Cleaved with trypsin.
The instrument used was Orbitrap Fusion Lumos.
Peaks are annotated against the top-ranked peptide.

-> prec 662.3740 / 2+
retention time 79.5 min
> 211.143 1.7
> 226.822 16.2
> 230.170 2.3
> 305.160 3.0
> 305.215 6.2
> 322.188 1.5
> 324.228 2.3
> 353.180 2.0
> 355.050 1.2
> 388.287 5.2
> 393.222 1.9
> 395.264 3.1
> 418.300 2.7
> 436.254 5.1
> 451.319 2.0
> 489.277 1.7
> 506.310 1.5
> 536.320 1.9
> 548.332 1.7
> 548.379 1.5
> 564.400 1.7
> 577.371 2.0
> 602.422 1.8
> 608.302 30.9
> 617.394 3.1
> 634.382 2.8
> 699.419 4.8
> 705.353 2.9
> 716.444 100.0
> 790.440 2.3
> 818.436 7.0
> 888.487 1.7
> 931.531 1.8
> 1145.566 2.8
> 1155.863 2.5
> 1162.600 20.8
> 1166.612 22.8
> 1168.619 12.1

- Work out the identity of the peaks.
  - 322.188: y(2)
- 393.222: y(3)
- 506.310: y(4)
- 716.444: y(6)
- 888.487: y(8)
- 436.254: b(1)
- 608.302: b(3)
- 705.353: b(4)
- 818.436: b(5)
- 931.531: b(6)
- 305.160: y(2)-NH3
- 489.277: y(4)-NH3
- 699.419: y(6)-NH3
- 790.440: a(5)
- 211.143: internal-PI
- 324.228: internal-PIL
- 395.264: internal-PILA
- 305.215: whole tag

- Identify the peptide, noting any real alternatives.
  (tmtpro)-MGDPILAFR, 99%

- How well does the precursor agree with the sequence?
  The calculated m/z equals 662.3743; accordingly, the error equals -0.5 ppm.

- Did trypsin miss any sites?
  No.